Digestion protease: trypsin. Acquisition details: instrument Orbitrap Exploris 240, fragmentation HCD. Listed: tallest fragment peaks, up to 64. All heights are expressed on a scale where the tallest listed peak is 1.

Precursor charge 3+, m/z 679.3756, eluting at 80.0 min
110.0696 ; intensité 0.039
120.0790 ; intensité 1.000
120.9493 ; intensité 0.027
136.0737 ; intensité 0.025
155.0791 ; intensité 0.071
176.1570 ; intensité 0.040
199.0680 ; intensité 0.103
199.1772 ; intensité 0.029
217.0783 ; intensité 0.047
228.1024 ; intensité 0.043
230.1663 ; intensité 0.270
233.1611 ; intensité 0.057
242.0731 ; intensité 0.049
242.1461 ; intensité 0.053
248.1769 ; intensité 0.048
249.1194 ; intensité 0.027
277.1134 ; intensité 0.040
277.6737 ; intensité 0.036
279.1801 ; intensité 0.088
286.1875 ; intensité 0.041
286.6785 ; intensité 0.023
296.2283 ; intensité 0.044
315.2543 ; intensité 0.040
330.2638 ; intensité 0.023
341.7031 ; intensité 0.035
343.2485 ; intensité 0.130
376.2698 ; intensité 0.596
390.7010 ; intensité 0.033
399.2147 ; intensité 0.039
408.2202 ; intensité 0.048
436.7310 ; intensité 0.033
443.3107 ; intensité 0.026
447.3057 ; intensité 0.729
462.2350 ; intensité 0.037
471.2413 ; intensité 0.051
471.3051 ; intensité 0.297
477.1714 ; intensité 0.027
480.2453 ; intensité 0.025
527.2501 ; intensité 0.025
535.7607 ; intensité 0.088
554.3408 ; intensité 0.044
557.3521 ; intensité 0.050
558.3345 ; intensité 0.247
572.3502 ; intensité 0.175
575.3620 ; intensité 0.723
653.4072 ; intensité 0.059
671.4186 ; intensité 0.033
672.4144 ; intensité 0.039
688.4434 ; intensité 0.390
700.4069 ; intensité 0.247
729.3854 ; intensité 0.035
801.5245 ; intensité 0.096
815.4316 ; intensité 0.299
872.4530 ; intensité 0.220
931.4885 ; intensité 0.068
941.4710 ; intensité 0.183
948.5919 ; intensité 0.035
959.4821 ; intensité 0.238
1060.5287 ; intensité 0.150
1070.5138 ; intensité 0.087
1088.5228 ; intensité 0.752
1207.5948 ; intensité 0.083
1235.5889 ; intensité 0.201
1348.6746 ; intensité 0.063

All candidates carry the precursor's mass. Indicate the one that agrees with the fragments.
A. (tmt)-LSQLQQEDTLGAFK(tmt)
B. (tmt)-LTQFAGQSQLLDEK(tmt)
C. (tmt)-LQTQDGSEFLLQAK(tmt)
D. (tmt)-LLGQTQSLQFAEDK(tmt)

C - (tmt)-LQTQDGSEFLLQAK(tmt).

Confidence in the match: very strong
Marked peaks:
| m/z | ion |
|---|---|
| 120.0790 | imm(F) |
| 1088.5228 | b8 |
| 447.3057 | y2 |
| 575.3620 | y3 |
| 376.2698 | y1 |
| 688.4434 | y4 |
| 815.4316 | b5 |
| 471.3051 | b2 |
| 230.1663 | intact tag |
| 558.3345 | y3-NH3 |
| 700.4069 | b4 |
| 959.4821 | b7 |
| 872.4530 | b6 |
| 1235.5889 | b9 |
| 941.4710 | b7-H2O |
| 572.3502 | b3 |
| 1060.5287 | a8 |
| 343.2485 | b1 |
| 199.0680 | int SE-H2O |
| 801.5245 | y5 |
| 1070.5138 | b8-H2O |
| 1207.5948 | a9 |
| 931.4885 | a7 |
| 1348.6746 | b10 |
| 242.1461 | int LQ |
| 557.3521 | y3-H2O |
| 217.0783 | int SE |
| 554.3408 | b3-H2O |
| 315.2543 | a1 |
| 277.1134 | int EF |
| 672.4144 | a4 |
| 948.5919 | y6 |
| 671.4186 | y4-NH3 |
| 249.1194 | int EF-CO |
| 443.3107 | a2 |